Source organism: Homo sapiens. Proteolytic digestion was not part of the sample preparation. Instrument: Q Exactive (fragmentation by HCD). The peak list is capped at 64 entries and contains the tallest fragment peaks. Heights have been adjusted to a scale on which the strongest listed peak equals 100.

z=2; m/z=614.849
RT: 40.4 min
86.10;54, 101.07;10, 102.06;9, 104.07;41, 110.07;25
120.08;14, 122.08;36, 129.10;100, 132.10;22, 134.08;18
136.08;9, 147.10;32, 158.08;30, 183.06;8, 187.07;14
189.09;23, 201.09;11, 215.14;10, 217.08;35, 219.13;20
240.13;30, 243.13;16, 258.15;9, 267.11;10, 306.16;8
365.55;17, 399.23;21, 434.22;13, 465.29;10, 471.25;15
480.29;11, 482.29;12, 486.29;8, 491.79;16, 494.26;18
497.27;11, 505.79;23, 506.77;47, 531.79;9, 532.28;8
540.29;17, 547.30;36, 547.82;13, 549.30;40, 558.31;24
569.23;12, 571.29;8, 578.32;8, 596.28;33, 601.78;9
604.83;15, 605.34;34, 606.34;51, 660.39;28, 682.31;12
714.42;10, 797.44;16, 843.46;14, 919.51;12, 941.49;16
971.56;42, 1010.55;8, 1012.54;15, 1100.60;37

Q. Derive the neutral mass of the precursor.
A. First m/z − 1.00728, then × 2: 1227.683 Da.

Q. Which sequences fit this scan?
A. KEKERPEISL
Estimated probability: 0.99
Other contenders: nothing close

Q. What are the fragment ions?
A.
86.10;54 [immonium L/I], 101.07;10 [none], 102.06;9 [immonium E], 104.07;41 [none], 110.07;25 [none]
120.08;14 [none], 122.08;36 [none], 129.10;100 [none], 132.10;22 [y1], 134.08;18 [none]
136.08;9 [none], 147.10;32 [none], 158.08;30 [none], 183.06;8 [none], 187.07;14 [none]
189.09;23 [none], 201.09;11 [none], 215.14;10 [none], 217.08;35 [none], 219.13;20 [y2]
240.13;30 [b2-H2O], 243.13;16 [none], 258.15;9 [b2], 267.11;10 [none], 306.16;8 [none]
365.55;17 [none], 399.23;21 [none], 434.22;13 [none], 465.29;10 [none], 471.25;15 [none]
480.29;11 [none], 482.29;12 [none], 486.29;8 [y8^2], 491.79;16 [none], 494.26;18 [none]
497.27;11 [b4-H2O], 505.79;23 [b8^2], 506.77;47 [none], 531.79;9 [none], 532.28;8 [none]
540.29;17 [b9-H2O^2], 547.30;36 [none], 547.82;13 [none], 549.30;40 [b9^2], 558.31;24 [y5]
569.23;12 [none], 571.29;8 [none], 578.32;8 [none], 596.28;33 [none], 601.78;9 [none]
604.83;15 [none], 605.34;34 [none], 606.34;51 [precursor-NH3^2], 660.39;28 [none], 682.31;12 [none]
714.42;10 [y6], 797.44;16 [none], 843.46;14 [y7], 919.51;12 [none], 941.49;16 [none]
971.56;42 [y8], 1010.55;8 [b8], 1012.54;15 [none], 1100.60;37 [y9]

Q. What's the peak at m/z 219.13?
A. The peak at m/z 219.13 is the ion y2, which here means the last 2 residues (SL), charge 1+.

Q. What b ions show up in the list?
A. b2, b8 and b9.